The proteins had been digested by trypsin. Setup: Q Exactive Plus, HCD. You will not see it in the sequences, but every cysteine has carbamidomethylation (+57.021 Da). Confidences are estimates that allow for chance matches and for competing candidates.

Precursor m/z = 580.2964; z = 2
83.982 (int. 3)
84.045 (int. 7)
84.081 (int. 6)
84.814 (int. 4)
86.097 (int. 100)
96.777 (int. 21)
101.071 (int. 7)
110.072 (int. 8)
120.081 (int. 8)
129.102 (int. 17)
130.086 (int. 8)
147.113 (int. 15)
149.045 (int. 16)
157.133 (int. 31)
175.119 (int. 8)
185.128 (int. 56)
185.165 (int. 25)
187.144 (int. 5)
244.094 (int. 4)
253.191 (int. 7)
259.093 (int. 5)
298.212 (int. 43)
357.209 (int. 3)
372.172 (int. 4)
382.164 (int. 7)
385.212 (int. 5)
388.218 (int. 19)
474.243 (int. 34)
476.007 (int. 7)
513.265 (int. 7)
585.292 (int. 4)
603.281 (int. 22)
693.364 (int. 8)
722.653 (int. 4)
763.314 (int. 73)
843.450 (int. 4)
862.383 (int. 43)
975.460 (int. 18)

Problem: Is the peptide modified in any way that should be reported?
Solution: No.

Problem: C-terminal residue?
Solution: Arginine, R.

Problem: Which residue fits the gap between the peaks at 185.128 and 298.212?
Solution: Here the gap is 113.084, a match for leucine or isoleucine (L/I) with its residue mass of 113.084.

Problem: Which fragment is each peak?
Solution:
- 175.119: y1
- 474.243: y5
- 603.281: y6
- 763.314: y7
- 382.164: y7^2
- 862.383: y8
- 975.460: y9
- 185.128: b2
- 298.212: b3
- 157.133: a2
- 244.094: internal EGG
- 84.045: imm E-H2O
- 86.097: imm L/I
- 101.071: imm Q

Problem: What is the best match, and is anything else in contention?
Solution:
  IALVCEGGGQR | near certain, 99%

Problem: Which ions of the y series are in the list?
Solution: y1, y5, y6, y7, y8 and y9.

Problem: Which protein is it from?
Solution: Uncharacterized protein YjjU (yjjU, P39407, Escherichia coli), residues 25 to 35.

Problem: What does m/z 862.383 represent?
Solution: m/z 862.383 is labelled y8, which refers to the last 8 residues (VCEGGGQR), charge 1+.